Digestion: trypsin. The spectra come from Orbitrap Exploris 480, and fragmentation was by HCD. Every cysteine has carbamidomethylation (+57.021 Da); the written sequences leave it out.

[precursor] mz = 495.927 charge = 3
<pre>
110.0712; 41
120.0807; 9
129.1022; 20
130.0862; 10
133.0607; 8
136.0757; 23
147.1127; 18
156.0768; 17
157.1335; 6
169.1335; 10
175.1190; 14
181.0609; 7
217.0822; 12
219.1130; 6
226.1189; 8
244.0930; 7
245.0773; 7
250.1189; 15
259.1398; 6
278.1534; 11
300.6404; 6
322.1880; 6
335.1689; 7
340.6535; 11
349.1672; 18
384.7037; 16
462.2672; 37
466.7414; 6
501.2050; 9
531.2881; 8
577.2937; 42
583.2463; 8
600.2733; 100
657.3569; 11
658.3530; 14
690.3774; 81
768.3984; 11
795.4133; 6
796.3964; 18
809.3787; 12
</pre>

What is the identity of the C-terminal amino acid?
Arginine, i.e. R.

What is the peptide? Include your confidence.
VDRDNPVIDSVTR
Reliability: 99%
Lower-ranked matches: nothing close

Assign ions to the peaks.
600.27  b5
690.38  y6
577.29  y5
462.27  y4
796.40  b7
349.17  b6++
175.12  y1
340.65  b6-NH3++
768.40  a7
501.21  int(DRDN)
583.25  b5-NH3
259.14  y2-NH3
300.64  b5++

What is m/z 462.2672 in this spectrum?
That peak, m/z 462.2672, is y4: the last 4 residues (SVTR), charge 1+.

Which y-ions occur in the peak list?
y1, y4, y5 and y6.

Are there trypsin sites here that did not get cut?
Missed sites: 1, after R3.